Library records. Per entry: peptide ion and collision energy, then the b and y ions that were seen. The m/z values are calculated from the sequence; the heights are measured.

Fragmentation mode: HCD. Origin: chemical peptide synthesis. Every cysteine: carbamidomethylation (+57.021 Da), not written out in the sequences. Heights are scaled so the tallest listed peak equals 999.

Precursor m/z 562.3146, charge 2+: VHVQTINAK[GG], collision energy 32
237.135 999 b2
261.156 739 y1
332.193 470 y2
336.203 420 b3
396.722 10 b7++
432.240 10 b8++
446.236 260 y3
464.262 170 b4
512.780 70 y8++
559.320 50 y4
565.309 180 b5
660.367 230 y5
678.393 170 b6
788.426 20 y6
792.436 200 b7
863.473 240 b8
887.495 110 y7

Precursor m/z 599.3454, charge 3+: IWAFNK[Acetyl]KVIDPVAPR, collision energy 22
270.169 80 y5++
272.172 90 y2
300.171 190 b2
327.682 30 y6++
371.208 50 b3
515.298 70 b8++
539.330 190 y5
571.840 50 b9++
629.353 110 b10++
639.880 60 y11++
654.357 110 y6
713.414 170 y12++
748.933 999 y13++
767.441 50 y7
841.972 190 y14++
866.509 20 y8
1029.588 30 b8
1142.672 20 b9
1257.699 20 b10

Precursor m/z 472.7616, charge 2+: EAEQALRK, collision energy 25
147.113 240 y1
201.087 270 b2
303.214 240 y2
308.200 170 y5++
330.130 190 b3
372.722 999 y6++
408.240 829 y7++
416.298 480 y3
487.335 879 y4
615.394 999 y5
744.436 709 y6
798.410 579 b7

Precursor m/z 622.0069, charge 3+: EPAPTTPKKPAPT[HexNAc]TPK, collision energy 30
244.166 999 y2
298.140 60 b3
345.213 220 y3
457.745 260 y7++
634.366 240 y10++
746.393 320 y5
783.940 470 y13++
819.459 280 y14++
914.483 350 y7

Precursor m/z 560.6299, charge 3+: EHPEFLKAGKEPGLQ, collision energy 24
147.076 70 y1
267.109 519 b2
400.219 20 y8++
414.235 60 y4
464.267 20 y9++
476.748 30 b8++
543.277 40 y5
594.343 30 y11++
633.828 20 b11++
640.273 30 b5
658.864 10 y12++
707.390 999 y13++
710.865 20 b13++
728.394 50 y7
753.357 70 b6
767.407 80 b14++
799.431 90 y8
927.526 20 y9

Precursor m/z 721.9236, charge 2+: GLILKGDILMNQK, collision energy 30
147.113 60 y1
171.113 130 b2
284.197 679 b3
397.281 70 b4
523.787 110 y9++
580.329 450 y10++
636.871 280 y11++
693.413 20 y12++
1046.566 999 y9
1159.650 559 y10
1272.734 60 y11

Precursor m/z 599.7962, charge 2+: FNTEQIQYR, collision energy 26
175.119 180 y1
262.119 529 b2
338.182 220 y2
363.166 130 b3
466.241 420 y3
469.241 50 y7++
492.209 50 b4
526.262 50 y8++
579.325 430 y4
707.383 659 y5
733.352 30 b6
836.426 470 y6
937.474 999 y7
1051.517 170 y8

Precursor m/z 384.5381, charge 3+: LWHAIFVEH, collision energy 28
156.077 999 y1
219.118 30 b3++
254.637 20 b4++
266.132 70 y4++
285.119 390 y2
384.188 320 y3
426.722 470 y7++
437.230 350 b3
508.267 310 b4
519.761 360 y8++
531.256 400 y4
621.351 80 b5
644.340 100 y5
715.377 310 y6
768.419 20 b6
852.436 40 y7

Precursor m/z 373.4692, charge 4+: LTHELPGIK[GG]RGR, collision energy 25
215.139 10 b2
241.124 20 b4++
297.666 10 b5++
299.851 270 y7+++
315.693 20 y4++
352.198 50 b3
372.235 50 y5++
400.746 320 y6++
426.246 180 y10+++
439.586 10 b11+++
449.272 999 y7++
459.928 350 y11+++
481.241 170 b4
505.815 60 y8++
570.336 170 y9++
594.325 50 b5

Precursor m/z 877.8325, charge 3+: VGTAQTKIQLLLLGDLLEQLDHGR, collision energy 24
369.199 500 y3
577.351 500 b11++
633.893 999 b12++
776.459 999 b15++
854.411 999 y7
967.496 500 y8
1252.628 500 y11

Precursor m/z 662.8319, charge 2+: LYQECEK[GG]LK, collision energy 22
147.113 150 y1
260.197 100 y2
277.155 350 b2
405.213 280 b3
502.335 120 y3
524.758 999 y7++
534.256 150 b4
606.290 699 y8++
631.377 130 y4
694.286 50 b5
791.408 380 y5
823.329 50 b6
920.451 729 y6
1048.509 829 y7
1065.467 90 b7
1178.551 170 b8
1211.573 50 y8